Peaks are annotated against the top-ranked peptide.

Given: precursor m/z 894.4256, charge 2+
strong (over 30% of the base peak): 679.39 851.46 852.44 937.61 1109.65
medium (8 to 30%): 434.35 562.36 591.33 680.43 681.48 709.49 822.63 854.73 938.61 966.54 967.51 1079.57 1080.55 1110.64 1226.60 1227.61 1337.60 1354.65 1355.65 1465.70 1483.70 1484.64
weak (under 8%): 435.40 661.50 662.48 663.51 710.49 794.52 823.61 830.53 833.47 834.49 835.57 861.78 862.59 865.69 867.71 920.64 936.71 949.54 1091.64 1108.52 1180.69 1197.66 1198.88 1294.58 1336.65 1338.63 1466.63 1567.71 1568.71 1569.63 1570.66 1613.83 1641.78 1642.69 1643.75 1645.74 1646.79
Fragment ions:
- y_5, 679.39
- y_7 +GD, 851.46
- y_8 +D, 966.54
- y_9 +L, 1079.57
- y_10 +F, 1226.60
- y_11 +Q, 1354.65
- b_1 +[iTRAQ8plex]-E, 434.35
- b_2 +Q, 562.36
- b_3 +F, 709.49
- b_4 +L, 822.63
- b_5 +D, 937.61
- b_7 +GD, 1109.65
- b_8 +A, 1180.69
- b_11 +W[Dioxidation]TN, 1613.83
- y_4-NH3, 591.33
- y_7-H2O, 833.47
- y_7-NH3, 834.49
- y_8-NH3, 949.54
- y_11-H2O, 1336.65
- y_11-NH3, 1337.60
- b_5-NH3, 920.64
- b_7-H2O, 1091.64
- b_1 13C, 435.40
- y_5 13C, 680.43
- b_3 13C, 710.49
- b_4 13C, 823.61
- y_7-NH3 13C, 835.57
- y_7 13C, 852.44
- b_5 13C, 938.61
- y_8 13C, 967.51
- y_9 13C, 1080.55
- b_7 13C, 1110.64
- y_10 13C, 1227.61
- y_11-NH3 13C, 1338.63
- y_11 13C, 1355.65
Peptide call: [iTRAQ8plex]-EQFLDGDAW[Dioxidation]TNR [85%]
Modifications: an iTRAQ 8-plex tag on the N-terminus and dioxidation on W9
Monoisotopic mass: 1786.8429 Da
Mass error: -3.5 ppm
Bonds covered: 8 of 11
Order not shown by the fragments: G6-D7, W9-N11

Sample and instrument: This sample is of Rattus rattus origin. Sample conditions: material: INS-1E insulinoma cells; strain: INS-1E. Proteolytic enzyme: trypsin. Acquisition: CID on LTQ Orbitrap Velos. Fragment masses are of low resolution, good to about 0.5 m/z.